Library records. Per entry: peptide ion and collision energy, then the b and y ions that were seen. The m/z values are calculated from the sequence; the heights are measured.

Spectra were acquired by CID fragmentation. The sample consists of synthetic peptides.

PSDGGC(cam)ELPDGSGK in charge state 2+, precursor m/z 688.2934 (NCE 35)
204.134	2	y2
291.166	2	y3
300.119	7	b3
348.188	26	y4
357.140	3	b4
414.162	4	b5
463.215	5	y5
481.716	2	y9^2
560.267	100	y6
574.193	4	b6
596.251	4	y12^2
639.767	11	y13^2
673.352	25	y7
703.235	9	b7
802.394	15	y8
816.319	37	b8
913.372	2	b9
962.425	12	y9
1019.446	9	y10
1028.399	29	b10
1076.468	19	y11
1085.420	2	b11
1172.452	3	b12
1191.495	23	y12
1229.474	2	b13
1278.527	11	y13

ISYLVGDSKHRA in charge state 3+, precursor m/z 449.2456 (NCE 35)
201.123	12	b2
299.675	14	y5^2
357.188	1	y6^2
364.187	3	b3
383.215	7	y3
385.699	8	y7^2
435.233	18	y8^2
477.271	2	b4
491.775	17	y9^2
550.790	1	b10^2
573.307	100	y10^2
576.339	2	b5
598.342	1	y5
616.823	50	y11^2
748.388	2	b7

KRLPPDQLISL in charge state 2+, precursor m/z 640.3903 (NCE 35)
219.134	4	y2
285.203	4	b2
332.218	3	y3
354.214	2	b6^2
398.287	5	b3
418.243	7	b7^2
474.785	53	b8^2
495.340	3	b4
531.327	100	b9^2
573.361	13	y5
574.843	45	b10^2
576.343	2	y10^2
592.393	3	b5
707.420	38	b6
835.478	5	b7
882.493	9	y8
948.562	13	b8
995.577	3	y9
1061.647	8	b9
1151.678	2	y10

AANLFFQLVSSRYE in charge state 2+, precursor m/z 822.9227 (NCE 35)
257.124	2	b3
370.208	5	b4
427.224	2	y7^2
467.225	20	y3
517.277	10	b5
554.257	46	y4
638.322	1	y10^2
641.289	100	y5
664.345	9	b6
667.864	2	b12^2
740.357	41	y6
751.886	5	y12^2
787.404	1	y13^2
792.404	9	b7
853.441	26	y7
905.488	20	b8
981.500	27	y8
1004.556	57	b9
1091.588	27	b10
1128.568	51	y9
1178.620	4	b11
1275.637	25	y10
1388.721	3	y11

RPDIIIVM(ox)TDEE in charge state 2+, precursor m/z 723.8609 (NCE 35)
254.161	2	b2
277.103	7	y2
354.724	2	b6^2
369.188	4	b3
392.130	11	y3
404.258	2	b7^2
477.776	6	b8^2
482.272	16	b4
493.178	38	y4
528.299	7	b9^2
585.813	30	b10^2
595.356	47	b5
640.213	60	y5
650.334	94	b11^2
708.440	100	b6
739.281	36	y6
807.509	93	b7
852.366	24	y7
954.544	44	b8
965.450	9	y8
1055.592	15	b9
1078.534	3	y9
1170.619	27	b10
1193.561	2	y10
1299.661	8	b11

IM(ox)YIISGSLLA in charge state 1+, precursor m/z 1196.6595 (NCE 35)
424.190	2	b3
537.274	9	b4
547.309	3	y6
650.358	12	b5
660.393	11	y7
737.390	7	b6
773.477	3	y8
794.412	6	b7
881.444	13	b8
936.540	16	y9
994.528	70	b9
1083.575	7	y10
1107.612	100	b10

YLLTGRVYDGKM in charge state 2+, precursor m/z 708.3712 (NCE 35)
277.155	22	b2
278.153	5	y2
335.175	27	y3
356.670	2	y6^2
390.239	5	b3
450.202	7	y4
463.232	2	y8^2
491.286	7	b4
513.755	11	y9^2
541.287	4	b9^2
548.308	2	b5
569.798	20	b10^2
570.298	46	y10^2
613.265	9	y5
626.840	20	y11^2
633.846	33	b11^2
803.477	15	b7
868.435	4	y7
925.456	25	y8
966.541	31	b8
1026.504	29	y9
1081.568	100	b9
1138.589	26	b10
1139.588	39	y10
1266.684	7	b11

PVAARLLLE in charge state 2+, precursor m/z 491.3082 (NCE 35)
148.060	7	y1
197.128	24	b2
261.145	27	y2
268.166	6	b3
304.698	2	b6^2
339.203	2	b4
357.729	3	y6^2
361.240	21	b7^2
374.229	2	y3
417.782	67	b8^2
495.304	1	b5
608.388	7	b6
643.414	5	y5
714.451	11	y6
721.472	45	b7
785.488	100	y7
834.556	29	b8
884.556	7	y8

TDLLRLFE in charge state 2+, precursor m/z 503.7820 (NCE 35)
148.060	18	y1
217.082	38	b2
295.129	42	y2
330.166	35	b3
356.721	2	b6^2
395.745	25	y6^2
408.213	15	y3
430.255	36	b7^2
443.250	23	b4
564.314	60	y4
599.351	28	b5
677.398	61	y5
712.435	46	b6
790.482	93	y6
859.504	100	b7
905.509	4	y7

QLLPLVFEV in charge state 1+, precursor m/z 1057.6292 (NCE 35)
355.234	4	b3
394.197	4	y3
452.287	2	b4
493.266	4	y4
565.371	10	b5
664.439	28	b6
703.403	80	y6
811.508	27	b7
816.487	27	y7
940.550	100	b8

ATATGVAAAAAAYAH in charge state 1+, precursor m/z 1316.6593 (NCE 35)
390.177	5	y3
461.214	14	y4
501.267	7	b6
532.251	36	y5
572.304	8	b7
603.289	49	y6
643.341	20	b8
674.326	37	y7
714.378	29	b9
745.363	27	y8
785.415	56	b10
816.400	47	y9
856.452	80	b11
915.468	7	y10
927.489	81	b12
972.490	25	y11
1073.537	37	y12
1090.553	100	b13
1144.575	39	y13
1161.590	81	b14
1245.622	3	y14

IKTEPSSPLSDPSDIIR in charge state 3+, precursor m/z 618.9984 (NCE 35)
242.186	3	b2
288.203	3	y2
343.234	1	b3
350.703	86	y6^2
401.287	5	y3
408.217	9	y7^2
420.727	6	b8^2
451.733	5	y8^2
472.277	16	b4
477.269	14	b9^2
516.314	9	y4
520.785	23	b10^2
556.801	32	y10^2
569.329	19	b5
578.298	71	b11^2
600.317	13	y11^2
603.346	19	y5
643.833	2	y12^2
656.361	6	b6
670.341	3	b13^2
692.359	18	y13^2
700.399	100	y6
727.854	2	b14^2
743.393	33	b7
784.396	4	b15^2
807.404	10	y15^2
815.426	28	y7
840.446	3	b8
871.452	2	y16^2
902.458	37	y8
953.530	18	b9
1015.542	3	y9
1040.562	7	b10
1155.589	27	b11